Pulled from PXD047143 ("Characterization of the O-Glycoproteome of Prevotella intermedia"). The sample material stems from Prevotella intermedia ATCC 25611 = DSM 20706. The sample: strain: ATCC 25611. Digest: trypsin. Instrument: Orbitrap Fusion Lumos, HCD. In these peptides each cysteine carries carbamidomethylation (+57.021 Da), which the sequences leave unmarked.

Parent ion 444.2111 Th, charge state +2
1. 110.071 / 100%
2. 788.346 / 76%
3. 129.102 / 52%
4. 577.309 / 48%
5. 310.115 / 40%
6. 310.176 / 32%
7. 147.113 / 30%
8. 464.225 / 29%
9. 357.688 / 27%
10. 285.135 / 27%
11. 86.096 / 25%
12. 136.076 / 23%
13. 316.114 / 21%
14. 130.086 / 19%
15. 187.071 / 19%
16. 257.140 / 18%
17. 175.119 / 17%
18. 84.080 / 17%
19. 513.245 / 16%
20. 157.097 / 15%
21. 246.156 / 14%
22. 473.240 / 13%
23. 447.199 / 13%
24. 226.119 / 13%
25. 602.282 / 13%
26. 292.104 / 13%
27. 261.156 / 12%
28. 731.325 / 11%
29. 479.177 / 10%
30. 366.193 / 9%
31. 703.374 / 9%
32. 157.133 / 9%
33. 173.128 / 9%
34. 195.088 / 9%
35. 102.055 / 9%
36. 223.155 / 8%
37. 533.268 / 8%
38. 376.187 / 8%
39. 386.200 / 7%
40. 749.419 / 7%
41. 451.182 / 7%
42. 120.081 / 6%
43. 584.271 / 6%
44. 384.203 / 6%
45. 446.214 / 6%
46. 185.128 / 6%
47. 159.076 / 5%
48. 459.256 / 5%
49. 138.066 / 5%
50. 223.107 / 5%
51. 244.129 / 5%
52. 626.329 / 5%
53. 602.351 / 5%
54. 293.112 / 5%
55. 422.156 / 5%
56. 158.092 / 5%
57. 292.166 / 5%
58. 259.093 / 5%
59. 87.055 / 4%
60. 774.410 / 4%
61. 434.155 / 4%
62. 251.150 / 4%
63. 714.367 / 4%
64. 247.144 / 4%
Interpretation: VGEEYYK
Confidence in the match: confident, 99%
Formula: C41H58N8O14
Precursor mass error: +0.4 ppm
Share of listed intensity explained: 37%
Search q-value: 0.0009
Observed mass: 886.408 Da
Order not shown by the fragments: none
What each peak is: y1 +K (147.113) | y2 +Y (310.176) | y3 +Y (473.240) | y4 +E (602.282) | y5 +E (731.325) | y6 +G (788.346) | b2 +VG (157.097) | y1-NH3 (130.086) | y2-H2O (292.166) | y4-H2O (584.271) | a2 (129.102) | int. GEE (316.114) | int. EEY (422.156) | int. GEEY (479.177) | immonium K-NH3 (84.080) | immonium E (102.055) | immonium Y (136.076)